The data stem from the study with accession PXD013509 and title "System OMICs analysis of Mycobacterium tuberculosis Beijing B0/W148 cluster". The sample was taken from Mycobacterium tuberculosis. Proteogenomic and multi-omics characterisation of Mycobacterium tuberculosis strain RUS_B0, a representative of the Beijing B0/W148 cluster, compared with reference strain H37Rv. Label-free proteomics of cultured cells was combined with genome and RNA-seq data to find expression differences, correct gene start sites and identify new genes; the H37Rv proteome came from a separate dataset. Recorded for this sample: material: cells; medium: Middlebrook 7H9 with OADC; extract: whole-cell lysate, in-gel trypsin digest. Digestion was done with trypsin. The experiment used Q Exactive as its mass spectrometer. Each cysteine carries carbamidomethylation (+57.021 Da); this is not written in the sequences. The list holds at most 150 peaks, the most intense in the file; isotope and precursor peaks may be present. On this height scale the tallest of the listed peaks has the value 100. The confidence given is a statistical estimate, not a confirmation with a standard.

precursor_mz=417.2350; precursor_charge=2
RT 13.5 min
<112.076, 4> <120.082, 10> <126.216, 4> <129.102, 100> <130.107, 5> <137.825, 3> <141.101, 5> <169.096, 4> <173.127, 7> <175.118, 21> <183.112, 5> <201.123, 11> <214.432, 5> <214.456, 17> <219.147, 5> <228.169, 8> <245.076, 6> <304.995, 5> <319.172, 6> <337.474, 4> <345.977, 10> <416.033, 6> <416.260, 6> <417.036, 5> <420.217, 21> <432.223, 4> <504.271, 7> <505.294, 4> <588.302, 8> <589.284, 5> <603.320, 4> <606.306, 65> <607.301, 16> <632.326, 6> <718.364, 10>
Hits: {"VKWTGSR": "secure"}
Molecular formula: C37H60N12O10 | Calculated mass: 832.4555 Da | Share of listed intensity explained: 13% | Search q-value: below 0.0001 | Protein match: Catalase-peroxidase (katG, P9WIE5) | Location: 687-693 | Protein's organism: Mycobacterium tuberculosis | Precursor neutral mass: 832.455 Da | Order not fixed by the main ion series: V1-K2, G5-S6
Peak assignments: y(4) 420.22, y(1) 175.12, b(2) 228.17, y(3) 319.17